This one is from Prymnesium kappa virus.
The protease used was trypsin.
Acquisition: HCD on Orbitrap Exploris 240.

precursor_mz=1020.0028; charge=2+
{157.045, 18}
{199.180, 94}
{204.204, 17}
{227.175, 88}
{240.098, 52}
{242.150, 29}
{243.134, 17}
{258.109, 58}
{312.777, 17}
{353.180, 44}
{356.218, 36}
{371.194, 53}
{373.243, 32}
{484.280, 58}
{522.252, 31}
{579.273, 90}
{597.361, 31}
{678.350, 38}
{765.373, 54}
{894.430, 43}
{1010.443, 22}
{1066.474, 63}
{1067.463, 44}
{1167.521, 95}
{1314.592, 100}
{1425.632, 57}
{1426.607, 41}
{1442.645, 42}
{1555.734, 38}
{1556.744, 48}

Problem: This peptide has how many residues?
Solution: 19 residues in total.

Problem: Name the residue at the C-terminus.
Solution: K, lysine.

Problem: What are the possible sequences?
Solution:
#1 LIEQLQFTGDESVGSSSNK (0.99)

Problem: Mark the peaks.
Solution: 522.252 -> y5+, 579.273 -> y6+, 678.350 -> y7+, 765.373 -> y8+, 894.430 -> y9+, 1066.474 -> y11+, 1167.521 -> y12+, 1314.592 -> y13+, 1442.645 -> y14+, 1555.734 -> y15+, 227.175 -> b2+, 356.218 -> b3+, 484.280 -> b4+, 597.361 -> b5+, 1425.632 -> y14-NH3+, 199.180 -> a2+, 240.098 -> EQ-H2O internal, 242.150 -> QL internal, 243.134 -> IE internal, 258.109 -> EQ internal, 371.194 -> IEQ internal, 1556.744 -> y15+ iso1